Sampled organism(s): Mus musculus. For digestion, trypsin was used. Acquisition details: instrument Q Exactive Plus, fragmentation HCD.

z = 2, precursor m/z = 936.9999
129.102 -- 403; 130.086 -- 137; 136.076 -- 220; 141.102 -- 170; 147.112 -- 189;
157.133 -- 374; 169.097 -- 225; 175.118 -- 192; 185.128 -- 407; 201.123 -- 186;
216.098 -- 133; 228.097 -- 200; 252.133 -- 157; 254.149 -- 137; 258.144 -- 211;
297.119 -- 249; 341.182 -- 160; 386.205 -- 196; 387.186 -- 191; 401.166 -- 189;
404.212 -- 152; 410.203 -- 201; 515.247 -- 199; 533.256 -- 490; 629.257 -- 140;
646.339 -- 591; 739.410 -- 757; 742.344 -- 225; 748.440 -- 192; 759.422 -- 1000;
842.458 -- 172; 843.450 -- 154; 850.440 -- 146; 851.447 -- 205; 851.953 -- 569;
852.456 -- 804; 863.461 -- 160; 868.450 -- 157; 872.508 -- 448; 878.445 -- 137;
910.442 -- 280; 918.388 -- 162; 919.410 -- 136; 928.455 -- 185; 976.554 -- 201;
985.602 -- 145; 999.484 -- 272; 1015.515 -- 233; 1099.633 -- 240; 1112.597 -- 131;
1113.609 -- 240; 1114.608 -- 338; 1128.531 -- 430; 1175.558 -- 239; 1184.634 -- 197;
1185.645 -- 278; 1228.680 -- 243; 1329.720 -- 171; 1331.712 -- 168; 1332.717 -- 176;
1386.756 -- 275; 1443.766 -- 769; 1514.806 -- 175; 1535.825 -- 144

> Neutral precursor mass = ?
1871.985 Da, where the mass equals 2 times (m/z − 1.00728).

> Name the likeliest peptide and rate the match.
1. ALSSAGGTENLILLEQEK 99%

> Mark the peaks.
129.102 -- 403 y1-H2O+; 130.086 -- 137 y1-NH3+; 136.076 -- 220 ?; 141.102 -- 170 ?; 147.112 -- 189 y1+;
157.133 -- 374 a2+; 169.097 -- 225 ?; 175.118 -- 192 ?; 185.128 -- 407 b2+; 201.123 -- 186 internal-LS;
216.098 -- 133 internal-SAG; 228.097 -- 200 ?; 252.133 -- 157 ?; 254.149 -- 137 b3-H2O+; 258.144 -- 211 y2-H2O+;
297.119 -- 249 ?; 341.182 -- 160 b4-H2O+; 386.205 -- 196 y3-H2O+; 387.186 -- 191 y3-NH3+; 401.166 -- 189 ?;
404.212 -- 152 y3+; 410.203 -- 201 ?; 515.247 -- 199 y4-H2O+; 533.256 -- 490 y4+; 629.257 -- 140 ?;
646.339 -- 591 y5+; 739.410 -- 757 ?; 742.344 -- 225 ?; 748.440 -- 192 ?; 759.422 -- 1000 y6+;
842.458 -- 172 ?; 843.450 -- 154 ?; 850.440 -- 146 ?; 851.447 -- 205 ?; 851.953 -- 569 ?;
852.456 -- 804 ?; 863.461 -- 160 ?; 868.450 -- 157 ?; 872.508 -- 448 y7+; 878.445 -- 137 ?;
910.442 -- 280 ?; 918.388 -- 162 ?; 919.410 -- 136 ?; 928.455 -- 185 ?; 976.554 -- 201 ?;
985.602 -- 145 ?; 999.484 -- 272 ?; 1015.515 -- 233 ?; 1099.633 -- 240 y9+; 1112.597 -- 131 ?;
1113.609 -- 240 ?; 1114.608 -- 338 ?; 1128.531 -- 430 ?; 1175.558 -- 239 ?; 1184.634 -- 197 ?;
1185.645 -- 278 ?; 1228.680 -- 243 y10+; 1329.720 -- 171 y11+; 1331.712 -- 168 ?; 1332.717 -- 176 ?;
1386.756 -- 275 y12+; 1443.766 -- 769 y13+; 1514.806 -- 175 y14+; 1535.825 -- 144 ?

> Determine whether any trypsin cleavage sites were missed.
No missed cleavages.

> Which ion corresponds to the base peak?
The ion y6+ accounts for m/z 759.422: the last 6 residues (LLEQEK), charge 1+.

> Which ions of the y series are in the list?
y1, y3, y4, y5, y6, y7, y9, y10, y11, y12, y13 and y14.

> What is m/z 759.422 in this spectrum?
Peak m/z 759.422 -> y6+: the last 6 residues (LLEQEK), charge 1+.